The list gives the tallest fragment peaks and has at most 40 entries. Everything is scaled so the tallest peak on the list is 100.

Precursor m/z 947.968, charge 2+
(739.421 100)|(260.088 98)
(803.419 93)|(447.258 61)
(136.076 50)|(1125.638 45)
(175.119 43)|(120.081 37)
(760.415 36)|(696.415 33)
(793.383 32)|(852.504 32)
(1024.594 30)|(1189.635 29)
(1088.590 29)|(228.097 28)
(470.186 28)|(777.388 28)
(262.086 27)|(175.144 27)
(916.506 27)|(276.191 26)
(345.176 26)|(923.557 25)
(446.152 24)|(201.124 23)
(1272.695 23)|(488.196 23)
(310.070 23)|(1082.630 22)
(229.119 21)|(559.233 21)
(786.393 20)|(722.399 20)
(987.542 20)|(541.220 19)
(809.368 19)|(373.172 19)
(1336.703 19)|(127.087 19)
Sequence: SGDIDAFTTALPK(carb)M(ox)NVR (85%)
Molecular formula: C80H131N23O28S | Calculated mass: 1893.9255 Da | Explained intensity: 57% | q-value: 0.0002 | Source protein: Protein transport protein Sec24C (PTSG_12763, F2UK84) | Precursor neutral mass: 1893.921 Da
Identified fragments: immonium F = 120.081; y_1 = 175.119; b_3 = 260.088; a_4 = 345.176; b_4 = 373.172; b_5-H2O = 470.186; b_5 = 488.196; b_6-H2O = 541.220; b_6 = 559.233; y_6-CH4SO = 739.421; y_6-NH3 = 786.393; y_6 = 803.419; y_7-CH4SO = 852.504; y_7 = 916.506; y_8 = 987.542; y_9-CH4SO = 1024.594; y_9 = 1088.590; y_10-CH4SO = 1125.638; y_10 = 1189.635; y_11 = 1336.703

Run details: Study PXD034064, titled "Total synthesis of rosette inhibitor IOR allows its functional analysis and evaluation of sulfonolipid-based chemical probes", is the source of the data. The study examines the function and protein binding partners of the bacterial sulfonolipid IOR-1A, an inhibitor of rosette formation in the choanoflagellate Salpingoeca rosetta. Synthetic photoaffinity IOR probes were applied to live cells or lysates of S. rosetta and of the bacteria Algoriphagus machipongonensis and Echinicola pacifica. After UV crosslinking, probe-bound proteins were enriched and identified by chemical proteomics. Proteins were subjected to digestion with trypsin.